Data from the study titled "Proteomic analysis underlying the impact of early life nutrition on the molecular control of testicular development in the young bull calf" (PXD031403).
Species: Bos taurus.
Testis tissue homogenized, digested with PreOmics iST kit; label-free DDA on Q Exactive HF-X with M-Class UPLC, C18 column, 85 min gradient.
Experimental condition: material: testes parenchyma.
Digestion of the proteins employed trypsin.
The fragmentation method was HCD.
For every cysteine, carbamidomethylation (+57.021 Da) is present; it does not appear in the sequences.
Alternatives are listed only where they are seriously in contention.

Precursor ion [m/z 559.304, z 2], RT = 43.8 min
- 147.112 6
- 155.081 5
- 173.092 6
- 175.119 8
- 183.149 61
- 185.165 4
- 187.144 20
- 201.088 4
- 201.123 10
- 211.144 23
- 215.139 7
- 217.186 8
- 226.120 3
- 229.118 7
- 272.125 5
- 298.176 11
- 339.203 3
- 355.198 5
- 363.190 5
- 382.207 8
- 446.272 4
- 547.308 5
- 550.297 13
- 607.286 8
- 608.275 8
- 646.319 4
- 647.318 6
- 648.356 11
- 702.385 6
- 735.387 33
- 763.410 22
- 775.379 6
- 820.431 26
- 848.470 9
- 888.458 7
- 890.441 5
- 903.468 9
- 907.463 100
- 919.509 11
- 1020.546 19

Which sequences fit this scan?
PLSGPGYTGIR
ID confidence: almost certain

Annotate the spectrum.
155.081 GP internal; 175.119 y(1); 183.149 a(2); 201.123 LS internal; 211.144 b(2); 298.176 b(3); 355.198 b(4); 382.207 y(7) 2+; 446.272 y(4); 550.297 precursor-H2O 2+; 763.410 y(7); 820.431 y(8); 890.441 y(9)-NH3; 907.463 y(9); 1020.546 y(10)